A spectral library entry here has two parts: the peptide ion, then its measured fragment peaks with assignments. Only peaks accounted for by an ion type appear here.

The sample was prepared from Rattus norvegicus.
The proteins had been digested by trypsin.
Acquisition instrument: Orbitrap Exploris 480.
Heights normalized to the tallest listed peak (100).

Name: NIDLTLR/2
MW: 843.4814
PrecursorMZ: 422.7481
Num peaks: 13
175.119 23 y(1)
187.144 5 LT-CO internal
200.139 88 a(2)
215.139 4 LT internal
228.134 9 b(2)
229.118 5 ID internal
288.203 6 y(2)
312.156 3 DLT-H2O internal
330.166 3 DLT internal
389.251 14 y(3)
502.335 34 y(4)
617.362 100 y(5)
730.443 4 y(6)
Assignment confidence: near certain

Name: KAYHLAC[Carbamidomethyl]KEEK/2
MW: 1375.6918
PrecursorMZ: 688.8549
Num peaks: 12
129.102 100 y(1)-H2O
147.113 12 y(1)
200.139 39 b(2)
258.145 12 y(2)-H2O
276.155 10 y(2)
500.263 4 b(4)
589.288 5 y(9)^2+
624.808 6 y(10)^2+
679.848 5 parent-H2O^2+
764.359 9 y(6)
877.440 9 y(7)
1014.505 6 y(8)
Assignment confidence: near certain